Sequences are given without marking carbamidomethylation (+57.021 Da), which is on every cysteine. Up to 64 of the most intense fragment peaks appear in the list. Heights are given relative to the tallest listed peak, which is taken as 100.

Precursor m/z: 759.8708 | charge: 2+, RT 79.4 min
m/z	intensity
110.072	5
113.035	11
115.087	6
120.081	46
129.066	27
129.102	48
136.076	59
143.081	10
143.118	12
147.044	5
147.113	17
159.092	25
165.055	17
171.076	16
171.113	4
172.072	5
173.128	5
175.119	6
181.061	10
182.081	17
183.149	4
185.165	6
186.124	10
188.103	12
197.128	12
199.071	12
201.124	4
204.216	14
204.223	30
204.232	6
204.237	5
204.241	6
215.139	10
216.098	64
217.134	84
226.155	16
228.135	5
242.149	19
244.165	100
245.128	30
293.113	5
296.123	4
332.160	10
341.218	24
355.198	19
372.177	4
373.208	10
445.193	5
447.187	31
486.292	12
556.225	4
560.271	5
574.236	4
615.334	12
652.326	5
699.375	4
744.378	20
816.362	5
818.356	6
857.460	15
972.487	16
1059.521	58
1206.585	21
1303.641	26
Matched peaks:
m/z 147.113: y1
m/z 244.165: y2
m/z 373.208: y3
m/z 486.292: y4
m/z 615.334: y5
m/z 744.378: y6
m/z 857.460: y7
m/z 972.487: y8
m/z 1059.521: y9
m/z 1206.585: y10
m/z 1303.641: y11
m/z 652.326: y11++
m/z 216.098: b2
m/z 129.102: y1-H2O
m/z 226.155: y2-H2O
m/z 355.198: y3-H2O
m/z 199.071: b2-NH3
m/z 296.123: b3-NH3
m/z 188.103: a2
m/z 217.134: PF-CO internal
m/z 245.128: PF internal
m/z 332.160: PFS internal
m/z 372.177: IEE internal
m/z 445.193: SDIE internal
m/z 447.187: PFSD internal
m/z 560.271: PFSDI internal
m/z 120.081: immonium F
Sequence: TNPFSDIEEIEPK
Probability correct: 99%
Mods: none | Elemental formula: C67H103N15O25 | Monoisotopic mass: 1517.7250 Da | Error: +1.4 ppm | Intensity explained: 62% | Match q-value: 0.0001 | Order taken from the database: T1-N2

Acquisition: The protein sample was treated with trypsin for digestion. MS used: Q Exactive.